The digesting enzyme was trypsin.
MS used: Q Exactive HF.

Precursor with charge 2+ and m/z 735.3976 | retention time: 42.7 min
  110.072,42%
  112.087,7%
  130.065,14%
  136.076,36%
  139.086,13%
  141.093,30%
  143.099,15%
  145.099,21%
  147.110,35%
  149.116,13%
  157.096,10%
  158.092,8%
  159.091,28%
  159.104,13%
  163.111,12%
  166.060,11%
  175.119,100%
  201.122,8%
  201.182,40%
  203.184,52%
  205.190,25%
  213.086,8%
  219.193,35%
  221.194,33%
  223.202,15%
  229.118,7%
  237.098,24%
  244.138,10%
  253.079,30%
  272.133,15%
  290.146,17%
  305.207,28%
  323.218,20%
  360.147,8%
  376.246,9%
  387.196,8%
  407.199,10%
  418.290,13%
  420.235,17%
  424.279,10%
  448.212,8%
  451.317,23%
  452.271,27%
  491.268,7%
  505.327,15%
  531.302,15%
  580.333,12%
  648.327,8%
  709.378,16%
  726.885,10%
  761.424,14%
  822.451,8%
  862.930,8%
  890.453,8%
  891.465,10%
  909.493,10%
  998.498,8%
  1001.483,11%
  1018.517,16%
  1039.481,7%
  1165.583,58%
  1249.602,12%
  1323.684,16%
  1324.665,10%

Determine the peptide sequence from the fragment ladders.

The precursor sits at m/z 735.3976 with charge 2+, so the neutral mass is 1468.781 Da.

y series, C-terminal end first, starting from the mass of water plus a proton (19.018):
y1 175.119: +156.101 = R
y2 290.146: +115.027 = a gap consistent with D
y4 448.212: +158.066 = a gap (could be A + S, or G + T, in either order)
y6 648.327: +200.115 = a gap (could be L/I + S, or T + V, in either order)
y7 761.424: +113.097 = L/I
y8 890.453: +129.029 = E
y9 1018.517: +128.064 = Q
Final y -> MH+: 451.27 = F with the terminal +304.21

Series: b; read from: N-terminus; start: a proton (1.007):
b1 452.271: +451.264 = F with the terminal +304.21
b2 580.333: +128.062 = Q
b3 709.378: +129.045 = E
b4 822.451: +113.073 = L/I
b5 909.493: +87.042 = S

Joining the ladders at b 909.493 and y 448.212: 113.09 = L/I

The steps fix (itraq8)-FQELSL[158.066 Da][115.027 Da]R, where a mass stands for residues that they leave open. I and L are not distinguished.

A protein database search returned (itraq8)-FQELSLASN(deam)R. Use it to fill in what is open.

Gap 158.066 -> AS (158.069)
Gap 115.027 -> N(deam) (115.027)
Whole peptide: calculated 1468.783 Da, measured 1468.781.

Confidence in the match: 0.98
Fragment ions: 175.119 [y1] | 290.146 [y2] | 448.212 [y4] | 648.327 [y6] | 761.424 [y7] | 890.453 [y8] | 1018.517 [y9] | 452.271 [b1] | 580.333 [b2] | 709.378 [b3] | 822.451 [b4] | 909.493 [b5] | 158.092 [y1-NH3] | 272.133 [y2-H2O] | 360.147 [y3-NH3] | 1001.483 [y9-NH3] | 424.279 [a1] | 726.885 [prec-NH3 2+] | 112.087 [immonium R-NH3]